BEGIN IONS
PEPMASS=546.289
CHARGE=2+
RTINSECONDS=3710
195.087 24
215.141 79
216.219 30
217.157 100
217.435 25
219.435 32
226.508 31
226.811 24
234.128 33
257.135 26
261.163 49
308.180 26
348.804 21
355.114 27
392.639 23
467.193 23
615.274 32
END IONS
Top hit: FLGHC(+57.02)FLVV (confidence 50%); or something unlisted (confidence 50%)
Peaks accounted for:
217.157 → y2
261.163 → b2
615.274 → b5

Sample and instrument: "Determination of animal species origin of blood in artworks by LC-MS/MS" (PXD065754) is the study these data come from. The digesting enzyme was trypsin. The spectra were recorded on timsTOF HT.